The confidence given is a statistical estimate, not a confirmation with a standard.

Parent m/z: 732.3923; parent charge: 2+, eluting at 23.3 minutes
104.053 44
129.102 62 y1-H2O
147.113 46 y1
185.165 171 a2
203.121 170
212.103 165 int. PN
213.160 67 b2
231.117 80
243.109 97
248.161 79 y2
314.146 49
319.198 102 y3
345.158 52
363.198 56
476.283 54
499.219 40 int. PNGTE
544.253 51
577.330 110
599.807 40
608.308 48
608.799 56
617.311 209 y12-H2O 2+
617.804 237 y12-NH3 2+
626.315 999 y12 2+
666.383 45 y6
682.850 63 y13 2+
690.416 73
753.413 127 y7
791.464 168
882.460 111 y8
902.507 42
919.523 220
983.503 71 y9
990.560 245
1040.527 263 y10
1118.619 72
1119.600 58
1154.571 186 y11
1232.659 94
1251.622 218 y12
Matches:
* VLPNGTESTFVATK - very strong
PTMs: none | Calculated mass: 1462.7668 Da | Matched intensity: 63% | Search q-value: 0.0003 | Protein's organism: Cellulophaga lytica | Neutral mass: 1462.770 Da | Order not shown by the fragments: T9-V11

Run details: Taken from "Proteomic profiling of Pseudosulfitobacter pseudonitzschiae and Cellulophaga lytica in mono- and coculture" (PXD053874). Organisms in this study: Cellulophaga lytica and Pseudosulfitobacter pseudonitzschiae. Conditions of this sample: material: cells from agar colonies; medium: RMAR agar (1.2% agar). Peptides were generated by digestion with trypsin. MS instrument: Orbitrap Exploris 480 | fragmentation: HCD.